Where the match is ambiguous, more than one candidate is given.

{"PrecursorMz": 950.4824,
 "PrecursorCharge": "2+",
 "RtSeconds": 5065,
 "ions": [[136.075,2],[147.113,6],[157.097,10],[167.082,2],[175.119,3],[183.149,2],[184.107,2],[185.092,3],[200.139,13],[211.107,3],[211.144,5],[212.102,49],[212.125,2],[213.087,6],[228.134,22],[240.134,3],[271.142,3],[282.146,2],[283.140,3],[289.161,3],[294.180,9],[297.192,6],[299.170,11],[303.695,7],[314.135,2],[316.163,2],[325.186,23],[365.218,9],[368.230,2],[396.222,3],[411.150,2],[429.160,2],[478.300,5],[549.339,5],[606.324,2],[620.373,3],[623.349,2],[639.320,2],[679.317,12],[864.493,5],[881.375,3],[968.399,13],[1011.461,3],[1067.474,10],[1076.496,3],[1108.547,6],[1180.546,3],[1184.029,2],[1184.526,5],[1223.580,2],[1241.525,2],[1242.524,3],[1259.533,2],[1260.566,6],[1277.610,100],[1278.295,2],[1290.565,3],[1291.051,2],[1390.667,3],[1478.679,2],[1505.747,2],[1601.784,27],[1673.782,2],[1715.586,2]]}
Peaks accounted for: 1277.610 is y(12), 212.102 is internal-PN, 1601.784 is y(15), 325.186 is internal-PNI, 228.134 is b(2), 968.399 is y(9), 200.139 is a(2), 679.317 is y(6), 299.170 is b(3), 1067.474 is y(10), 211.144 is internal-IP, 1180.546 is y(11), 289.161 is y(3), 881.375 is y(8), 396.222 is b(4), 211.107 is b(2)-NH3, 283.140 is internal-APN, 175.119 is y(1), 368.230 is a(4), 184.107 is internal-PN-CO, 623.349 is b(6), 183.149 is internal-IP-CO, 282.146 is b(3)-NH3, 606.324 is b(6)-NH3
Possible sequences:
  NLAPNIPIVSSDNFEGGR: 99%
Elemental formula: C82H130N24O28
Error: +0.8 ppm
Intensity explained: 67%
Backbone bonds with an ion: 11 of 17

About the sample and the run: Source organism: Streptococcus mutans serotype C. Sample conditions: material: cytoplasmic membrane; medium: Terleckyj defined medium; genotype: srtA deletion. enzyme=trypsin. Which instrument? Q Exactive HF.